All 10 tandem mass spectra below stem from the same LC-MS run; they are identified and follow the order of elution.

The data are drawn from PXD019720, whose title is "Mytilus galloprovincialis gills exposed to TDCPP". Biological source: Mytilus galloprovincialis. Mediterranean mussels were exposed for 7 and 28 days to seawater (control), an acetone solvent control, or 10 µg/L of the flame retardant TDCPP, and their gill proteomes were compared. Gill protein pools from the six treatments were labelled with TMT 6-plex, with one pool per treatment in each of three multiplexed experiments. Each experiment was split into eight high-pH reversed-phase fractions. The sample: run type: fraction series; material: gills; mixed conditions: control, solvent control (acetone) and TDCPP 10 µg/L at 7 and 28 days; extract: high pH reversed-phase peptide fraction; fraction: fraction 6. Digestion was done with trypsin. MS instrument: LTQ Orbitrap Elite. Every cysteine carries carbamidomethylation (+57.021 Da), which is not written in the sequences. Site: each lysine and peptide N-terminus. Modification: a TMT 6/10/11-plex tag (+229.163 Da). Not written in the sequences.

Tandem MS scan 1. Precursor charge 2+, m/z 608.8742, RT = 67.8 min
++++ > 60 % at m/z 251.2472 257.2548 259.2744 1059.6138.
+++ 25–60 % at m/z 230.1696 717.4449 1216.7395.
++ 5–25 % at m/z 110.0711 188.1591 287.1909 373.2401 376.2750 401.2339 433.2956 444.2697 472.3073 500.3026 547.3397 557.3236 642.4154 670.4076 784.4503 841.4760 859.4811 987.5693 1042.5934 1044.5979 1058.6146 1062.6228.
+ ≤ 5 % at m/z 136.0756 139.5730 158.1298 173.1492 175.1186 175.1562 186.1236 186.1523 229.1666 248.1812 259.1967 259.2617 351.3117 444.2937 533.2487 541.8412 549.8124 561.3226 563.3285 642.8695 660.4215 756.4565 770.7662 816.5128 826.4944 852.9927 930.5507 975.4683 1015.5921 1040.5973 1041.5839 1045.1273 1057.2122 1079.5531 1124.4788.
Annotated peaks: {"376.28": "y1 +K", "433.30": "y2 +G", "547.34": "y3 +N", "660.42": "y4 +L", "717.44": "y5 +G", "816.51": "y6 +V", "930.55": "y7 +N", "287.19": "b1 +G", "401.23": "b2 +N", "500.30": "b3 +V", "557.32": "b4 +G", "670.41": "b5 +L", "784.45": "b6 +N", "841.48": "b7 +G", "642.42": "y4-H2O", "259.20": "a1", "373.24": "a2", "472.31": "a3", "756.46": "a6", "1216.74": "parent", "230.17": "whole tag"}
Best match: GNVGLNGK
Confidence in the match: 99%
Monoisotopic mass: 1215.7341 Da
Matched intensity: 33%

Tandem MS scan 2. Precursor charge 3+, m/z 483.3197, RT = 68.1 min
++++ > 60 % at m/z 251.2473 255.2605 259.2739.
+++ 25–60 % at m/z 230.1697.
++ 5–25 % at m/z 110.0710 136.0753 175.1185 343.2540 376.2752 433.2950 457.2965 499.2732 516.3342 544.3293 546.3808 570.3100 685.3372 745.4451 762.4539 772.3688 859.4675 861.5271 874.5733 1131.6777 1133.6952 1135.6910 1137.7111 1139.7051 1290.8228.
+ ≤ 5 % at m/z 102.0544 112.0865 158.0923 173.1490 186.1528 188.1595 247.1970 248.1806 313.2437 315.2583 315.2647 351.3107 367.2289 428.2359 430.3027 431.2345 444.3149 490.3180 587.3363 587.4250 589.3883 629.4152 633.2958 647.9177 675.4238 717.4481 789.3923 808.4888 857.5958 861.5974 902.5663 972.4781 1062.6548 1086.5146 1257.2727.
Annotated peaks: {"376.28": "y1 +K", "433.30": "y2 +G", "546.38": "y3 +I", "675.42": "y4 +E", "762.45": "y5 +S", "861.53": "y6 +V", "587.43": "b1 +K", "902.57": "b4 +VSE", "874.57": "a4", "102.05": "immonium E", "230.17": "whole tag"}
Best match: KVSEIGK
Confidence in the match: 90%
Monoisotopic mass: 1446.9378 Da
Matched intensity: 17%
Likely interfering peptide: LNSLSDAANRR, 3+, precursor 482.61. Ions: y1 175.12, b2 457.30, b3 544.33, y5 587.34, y7 789.39, b6 859.47

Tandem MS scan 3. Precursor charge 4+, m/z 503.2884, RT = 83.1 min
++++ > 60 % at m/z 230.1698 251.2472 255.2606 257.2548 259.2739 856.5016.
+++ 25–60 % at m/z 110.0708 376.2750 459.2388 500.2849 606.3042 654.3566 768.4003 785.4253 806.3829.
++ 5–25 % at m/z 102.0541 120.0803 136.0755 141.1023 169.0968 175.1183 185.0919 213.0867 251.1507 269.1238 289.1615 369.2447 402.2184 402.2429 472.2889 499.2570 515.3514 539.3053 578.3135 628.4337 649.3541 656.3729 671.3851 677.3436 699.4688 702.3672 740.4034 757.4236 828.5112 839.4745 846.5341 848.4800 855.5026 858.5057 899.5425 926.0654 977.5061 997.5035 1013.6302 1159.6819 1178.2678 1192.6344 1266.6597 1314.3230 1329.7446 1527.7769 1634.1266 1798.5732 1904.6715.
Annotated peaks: {"376.28": "y1 +K", "1013.63": "y7", "671.39": "b4", "785.43": "b5 +N", "997.50": "b7 +PD", "499.26": "b7++", "515.35": "y2-NH3", "628.43": "y3-NH3", "699.47": "y4-NH3", "828.51": "y5-NH3", "899.54": "y6-NH3", "500.28": "b2-NH3", "654.36": "b4-NH3", "768.40": "b5-NH3", "269.12": "int. PGN", "102.05": "immonium E", "230.17": "whole tag"}
Best match: RMPGNPDPAEALRK
Confidence in the match: 90%
Monoisotopic mass: 2009.1246 Da
Matched intensity: 28%

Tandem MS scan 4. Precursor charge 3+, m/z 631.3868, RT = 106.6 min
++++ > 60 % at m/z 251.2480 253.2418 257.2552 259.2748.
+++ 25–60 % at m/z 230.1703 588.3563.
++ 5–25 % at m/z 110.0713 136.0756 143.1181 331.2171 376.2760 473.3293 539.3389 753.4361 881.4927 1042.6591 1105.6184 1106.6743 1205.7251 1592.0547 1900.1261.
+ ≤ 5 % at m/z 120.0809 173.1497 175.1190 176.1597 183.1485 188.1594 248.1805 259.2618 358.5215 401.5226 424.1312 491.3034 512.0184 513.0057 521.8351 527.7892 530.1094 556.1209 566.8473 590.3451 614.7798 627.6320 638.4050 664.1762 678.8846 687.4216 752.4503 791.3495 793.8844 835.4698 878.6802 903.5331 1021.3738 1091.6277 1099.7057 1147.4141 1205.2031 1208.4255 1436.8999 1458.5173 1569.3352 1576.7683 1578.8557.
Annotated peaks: {"376.28": "y1 +K", "491.30": "y2 +D", "588.36": "y3 +P", "687.42": "y4 +V", "1042.66": "b5", "521.84": "b5++", "1205.73": "b6 +Y", "136.08": "immonium Y", "230.17": "whole tag"}
Best match: KVLNEYVPDK
Confidence in the match: 90%
Monoisotopic mass: 1891.1387 Da
Matched intensity: 19%

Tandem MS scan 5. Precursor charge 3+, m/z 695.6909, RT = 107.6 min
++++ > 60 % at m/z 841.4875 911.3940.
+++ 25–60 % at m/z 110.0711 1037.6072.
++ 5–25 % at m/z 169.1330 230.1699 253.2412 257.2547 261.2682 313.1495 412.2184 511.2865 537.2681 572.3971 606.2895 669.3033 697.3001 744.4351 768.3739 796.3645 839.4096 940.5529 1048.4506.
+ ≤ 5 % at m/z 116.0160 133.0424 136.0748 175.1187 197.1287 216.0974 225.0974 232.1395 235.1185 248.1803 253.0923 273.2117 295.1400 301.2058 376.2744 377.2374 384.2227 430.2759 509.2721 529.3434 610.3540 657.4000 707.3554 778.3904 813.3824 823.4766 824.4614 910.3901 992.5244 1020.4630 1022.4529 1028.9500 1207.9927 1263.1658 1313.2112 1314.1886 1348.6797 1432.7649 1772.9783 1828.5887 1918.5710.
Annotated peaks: {"175.12": "y1 +R", "232.14": "y2 +G", "430.28": "y4 +VV", "529.34": "y5 +V", "657.40": "y6 +Q", "744.44": "y7 +S", "841.49": "y8 +P", "940.55": "y9 +V", "1037.61": "y10 +P", "377.24": "b1 +F", "537.27": "b2 +C", "697.30": "b3 +C", "796.36": "b4 +V", "911.39": "b5 +D", "1048.45": "b6 +H", "823.48": "y8-H2O", "824.46": "y8-NH3", "509.27": "a2", "669.30": "a3", "768.37": "a4", "1020.46": "a6", "169.13": "int. PV-CO", "197.13": "int. PV", "216.10": "int. SQ", "225.10": "int. DH-CO", "235.12": "int. HP", "253.09": "int. DH", "295.14": "int. PSQ-H2O", "313.15": "int. PSQ", "412.22": "int. VPSQ", "511.29": "int. PSQVV", "610.35": "int. PSQVVV", "110.07": "immonium H", "133.04": "immonium C(cam)", "230.17": "whole tag"}
Best match: FCCVDHPVPSQVVVGR
Confidence in the match: 99%
Monoisotopic mass: 2084.0498 Da
Matched intensity: 79%

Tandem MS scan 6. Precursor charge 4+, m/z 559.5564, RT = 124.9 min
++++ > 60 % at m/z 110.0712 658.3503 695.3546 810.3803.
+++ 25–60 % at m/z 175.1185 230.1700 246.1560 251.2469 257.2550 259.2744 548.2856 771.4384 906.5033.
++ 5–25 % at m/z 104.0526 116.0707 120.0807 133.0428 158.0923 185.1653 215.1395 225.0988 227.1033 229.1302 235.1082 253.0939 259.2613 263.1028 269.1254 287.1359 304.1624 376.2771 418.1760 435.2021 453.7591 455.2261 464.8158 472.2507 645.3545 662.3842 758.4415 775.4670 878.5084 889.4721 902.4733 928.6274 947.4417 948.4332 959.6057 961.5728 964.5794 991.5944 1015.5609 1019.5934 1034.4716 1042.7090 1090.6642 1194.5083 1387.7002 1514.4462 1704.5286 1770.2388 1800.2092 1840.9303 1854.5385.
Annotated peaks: {"175.12": "y1 +R", "304.16": "y2 +E", "435.20": "y3 +M", "548.29": "y4 +L", "695.35": "y5 +F", "810.38": "y6 +D", "947.44": "y7 +H", "1034.47": "y8 +S", "1194.51": "y9 +C", "928.63": "b4", "464.82": "b4++", "158.09": "y1-NH3", "287.14": "y2-NH3", "418.18": "y3-NH3", "104.05": "immonium M", "110.07": "immonium H", "120.08": "immonium F", "133.04": "immonium C(cam)", "230.17": "whole tag"}
Best match: KIVELCSHDFLMER
Confidence in the match: 99%
Monoisotopic mass: 2234.1957 Da
Matched intensity: 42%

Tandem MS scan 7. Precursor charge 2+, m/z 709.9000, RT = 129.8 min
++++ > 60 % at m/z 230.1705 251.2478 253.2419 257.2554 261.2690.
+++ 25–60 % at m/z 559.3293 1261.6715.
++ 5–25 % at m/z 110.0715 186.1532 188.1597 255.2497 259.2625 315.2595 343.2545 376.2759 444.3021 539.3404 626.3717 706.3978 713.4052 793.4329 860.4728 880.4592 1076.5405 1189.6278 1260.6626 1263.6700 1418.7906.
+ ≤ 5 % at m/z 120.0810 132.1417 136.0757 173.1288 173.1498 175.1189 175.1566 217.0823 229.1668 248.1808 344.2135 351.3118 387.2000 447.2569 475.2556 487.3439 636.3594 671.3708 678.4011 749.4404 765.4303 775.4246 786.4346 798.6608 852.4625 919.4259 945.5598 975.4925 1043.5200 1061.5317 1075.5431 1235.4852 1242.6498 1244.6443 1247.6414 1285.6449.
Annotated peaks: {"376.28": "y1 +K", "539.34": "y2 +Y", "626.37": "y3 +S", "713.41": "y4 +S", "860.47": "y5 +F", "975.49": "y6 +D", "1076.54": "y7 +T", "343.25": "b1 +I", "444.30": "b2 +T", "559.33": "b3 +D", "706.40": "b4 +F", "793.43": "b5 +S", "880.46": "b6 +S", "1043.52": "b7 +Y", "775.42": "b5-H2O", "315.26": "a1", "678.40": "a4", "765.43": "a5", "852.46": "a6", "1418.79": "parent", "120.08": "immonium F", "136.08": "immonium Y", "230.17": "whole tag"}
Best match: ITDFSSYK
Confidence in the match: 99%
Monoisotopic mass: 1417.7859 Da
Matched intensity: 34%

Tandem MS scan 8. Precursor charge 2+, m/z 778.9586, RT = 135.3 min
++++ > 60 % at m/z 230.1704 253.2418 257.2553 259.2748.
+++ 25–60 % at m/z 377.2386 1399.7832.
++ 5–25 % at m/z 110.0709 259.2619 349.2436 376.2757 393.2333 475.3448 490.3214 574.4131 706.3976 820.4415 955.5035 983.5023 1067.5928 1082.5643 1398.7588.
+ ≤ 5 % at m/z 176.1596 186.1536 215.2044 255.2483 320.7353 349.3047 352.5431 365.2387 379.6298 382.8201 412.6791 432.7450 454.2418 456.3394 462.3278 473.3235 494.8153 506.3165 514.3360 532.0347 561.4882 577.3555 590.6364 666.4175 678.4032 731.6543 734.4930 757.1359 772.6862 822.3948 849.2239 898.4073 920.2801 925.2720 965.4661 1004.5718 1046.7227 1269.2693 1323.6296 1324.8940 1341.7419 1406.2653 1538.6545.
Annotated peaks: {"376.28": "y1 +K", "475.34": "y2 +V", "574.41": "y3 +V", "1067.59": "y7", "377.24": "b1 +F", "490.32": "b2 +I", "577.36": "b3 +S", "706.40": "b4 +E", "820.44": "b5 +N", "983.50": "b6 +Y", "1082.56": "b7 +V", "349.24": "a1", "462.33": "a2", "678.40": "a4", "955.50": "a6", "230.17": "whole tag"}
Best match: FISENYVVK
Confidence in the match: 99%
Monoisotopic mass: 1555.9016 Da
Matched intensity: 33%

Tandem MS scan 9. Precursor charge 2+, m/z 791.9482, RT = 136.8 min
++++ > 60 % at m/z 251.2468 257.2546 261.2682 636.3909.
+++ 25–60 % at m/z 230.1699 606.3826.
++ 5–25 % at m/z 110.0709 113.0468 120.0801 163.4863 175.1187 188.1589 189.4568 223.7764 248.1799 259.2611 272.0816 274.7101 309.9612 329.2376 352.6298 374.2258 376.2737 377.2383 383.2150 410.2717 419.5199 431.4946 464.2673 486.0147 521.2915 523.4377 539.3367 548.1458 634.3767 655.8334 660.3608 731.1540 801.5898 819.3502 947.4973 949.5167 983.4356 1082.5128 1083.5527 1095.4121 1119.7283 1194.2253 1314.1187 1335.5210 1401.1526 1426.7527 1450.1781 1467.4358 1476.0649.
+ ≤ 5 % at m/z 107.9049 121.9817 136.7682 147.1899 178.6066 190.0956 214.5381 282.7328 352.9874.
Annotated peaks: {"376.27": "y1 +K", "539.34": "y2 +Y", "636.39": "y3 +P", "949.52": "y6 +PTD", "377.24": "b1 +F", "464.27": "b2 +S", "521.29": "b3 +G", "634.38": "b4 +L", "947.50": "b7 +PTD", "606.38": "a4", "120.08": "immonium F", "230.17": "whole tag"}
Best match: FSGLPTDPYK
Confidence in the match: 99%
Monoisotopic mass: 1581.8808 Da
Matched intensity: 32%

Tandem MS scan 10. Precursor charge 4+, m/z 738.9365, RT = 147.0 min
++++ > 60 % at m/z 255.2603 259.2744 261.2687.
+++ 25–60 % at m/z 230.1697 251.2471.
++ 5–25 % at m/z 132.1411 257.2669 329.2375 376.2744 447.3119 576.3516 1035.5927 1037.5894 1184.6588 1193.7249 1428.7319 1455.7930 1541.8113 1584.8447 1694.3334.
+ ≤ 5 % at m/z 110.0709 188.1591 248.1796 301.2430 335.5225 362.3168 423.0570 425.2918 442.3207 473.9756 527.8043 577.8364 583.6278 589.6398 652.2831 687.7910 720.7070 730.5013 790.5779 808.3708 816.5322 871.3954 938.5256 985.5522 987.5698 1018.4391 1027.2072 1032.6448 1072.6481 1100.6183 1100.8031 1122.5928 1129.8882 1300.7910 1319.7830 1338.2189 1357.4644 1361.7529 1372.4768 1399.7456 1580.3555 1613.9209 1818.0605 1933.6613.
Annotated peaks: {"376.27": "y1 +K", "447.31": "y2 +A", "576.35": "y3 +E", "1193.72": "y6 +PKY", "329.24": "b1 +V", "442.32": "b2 +L", "301.24": "a1", "230.17": "whole tag"}
Best match: VLKDNNLIEDFPKYEAK
Confidence in the match: 90%
Monoisotopic mass: 2951.7143 Da
Matched intensity: 14%